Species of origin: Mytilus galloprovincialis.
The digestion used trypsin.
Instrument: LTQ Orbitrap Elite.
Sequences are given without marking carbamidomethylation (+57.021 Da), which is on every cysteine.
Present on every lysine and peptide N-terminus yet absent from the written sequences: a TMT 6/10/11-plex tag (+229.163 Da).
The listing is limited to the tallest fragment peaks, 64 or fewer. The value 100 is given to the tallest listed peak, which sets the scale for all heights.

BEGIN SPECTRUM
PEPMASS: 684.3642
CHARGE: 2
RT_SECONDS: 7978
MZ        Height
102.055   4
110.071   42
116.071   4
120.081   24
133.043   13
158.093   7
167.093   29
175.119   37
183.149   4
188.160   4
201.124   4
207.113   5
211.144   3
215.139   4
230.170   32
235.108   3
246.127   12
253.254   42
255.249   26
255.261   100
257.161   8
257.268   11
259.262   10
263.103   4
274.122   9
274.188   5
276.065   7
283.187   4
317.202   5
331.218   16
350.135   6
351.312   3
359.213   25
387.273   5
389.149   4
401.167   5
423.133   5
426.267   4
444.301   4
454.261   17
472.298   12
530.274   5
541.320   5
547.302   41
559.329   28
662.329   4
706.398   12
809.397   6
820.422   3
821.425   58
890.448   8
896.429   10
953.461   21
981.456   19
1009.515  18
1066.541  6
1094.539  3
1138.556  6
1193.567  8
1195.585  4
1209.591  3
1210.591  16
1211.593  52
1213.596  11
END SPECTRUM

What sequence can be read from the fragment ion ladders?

Charge 2+ and m/z 684.3642 put the neutral mass of the precursor at 1366.714 Da.

y-ion series, C-terminus onward, starting at 19.018 (water plus a proton):
y1 175.119: +156.101 = R
y2 274.188: +99.069 = V
y3 387.273: +113.085 = L/I
y4 547.302: +160.029 = C(+57.02)
y5 662.329: +115.027 = D
y6 809.397: +147.068 = F
y7 896.429: +87.032 = S
y8 1009.515: +113.086 = L/I
Intact peptide (MH+) less the final y ion: 358.21 = E with the terminal +229.16

Reading the b ions from the N-terminus, with a proton (1.007) as the start:
b1 359.213: +358.206 = E with the terminal +229.16
b2 472.298: +113.085 = L/I
b3 559.329: +87.031 = S
b4 706.398: +147.069 = F
b5 821.425: +115.027 = D
b6 981.456: +160.031 = C(+57.02)
b7 1094.539: +113.083 = L/I
The last b ion falls 255.17 short of MH+ minus water, which corresponds to possibly R + V (order not shown)

matched_peptide = ELSFDCLVR; calculated_mass = 1366.712 Da. The masses do not tell L from I, so that choice is not read from the ladders.

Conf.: 99%
Peak annotations: 821.425 = b5, 547.302 = y4, 175.119 = y1, 230.170 = cleaved tag, 559.329 = b3, 359.213 = b1, 120.081 = F immonium, 953.461 = a6, 981.456 = b6, 1009.515 = y8, 331.218 = a1, 133.043 = C(cam) immonium, 706.398 = b4, 472.298 = b2, 896.429 = y7, 257.161 = y2-NH3, 158.093 = y1-NH3, 350.135 = int. SFD, 809.397 = y6, 1066.541 = a7, 541.320 = b3-H2O, 274.188 = y2, 423.133 = int. FDC, 530.274 = y4-NH3, 387.273 = y3, 444.301 = a2, 662.329 = y5, 102.055 = E immonium, 389.149 = int. DCL, 1094.539 = b7